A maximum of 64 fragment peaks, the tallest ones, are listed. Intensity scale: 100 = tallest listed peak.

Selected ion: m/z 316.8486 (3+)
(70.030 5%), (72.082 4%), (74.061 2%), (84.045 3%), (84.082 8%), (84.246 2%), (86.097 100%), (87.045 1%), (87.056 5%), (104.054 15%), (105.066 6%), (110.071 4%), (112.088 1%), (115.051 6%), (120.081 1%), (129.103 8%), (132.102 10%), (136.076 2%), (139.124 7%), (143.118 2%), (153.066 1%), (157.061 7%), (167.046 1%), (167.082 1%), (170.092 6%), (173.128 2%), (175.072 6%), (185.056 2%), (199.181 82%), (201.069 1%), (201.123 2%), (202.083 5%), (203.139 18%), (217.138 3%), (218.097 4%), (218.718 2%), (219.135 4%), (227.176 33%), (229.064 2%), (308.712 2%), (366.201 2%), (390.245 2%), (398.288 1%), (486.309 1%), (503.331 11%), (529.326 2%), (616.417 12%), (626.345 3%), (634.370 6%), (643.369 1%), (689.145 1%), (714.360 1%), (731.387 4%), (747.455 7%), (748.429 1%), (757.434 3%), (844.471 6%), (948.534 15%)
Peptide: SNMIRKSL [confident]
Mods: none
Formula: C39H73N13O12S
Intensity explained: 46%
Bond coverage: 5 of 7
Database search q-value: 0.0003
Protein: Kinesin light chain 1 (KLC1, Q07866)
Order not shown by the fragments: S1-N2, R5-K6
Peak annotations:
86.097 immonium L/I
104.054 immonium M
948.534 prec
616.417 y5
503.331 y4
132.102 y1
84.082 immonium K-NH3
747.455 y6
844.471 y7-NH3
202.083 b2
87.056 immonium N
219.135 y2
201.123 y2-H2O
529.326 internal-MIRK
185.056 b2-NH3
308.712 y5^2
112.088 immonium R-NH3
486.309 y4-NH3
398.288 internal-IRK

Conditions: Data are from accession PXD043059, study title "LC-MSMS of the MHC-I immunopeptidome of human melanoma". The biological material was derived from Homo sapiens. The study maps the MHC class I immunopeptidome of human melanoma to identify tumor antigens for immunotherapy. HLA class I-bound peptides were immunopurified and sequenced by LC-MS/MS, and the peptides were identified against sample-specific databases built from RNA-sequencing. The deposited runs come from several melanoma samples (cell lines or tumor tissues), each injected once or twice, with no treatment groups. Sample details: extract: MHC class I immunoprecipitated peptides. Enzyme: none (no digestion step). Run on orbitrap.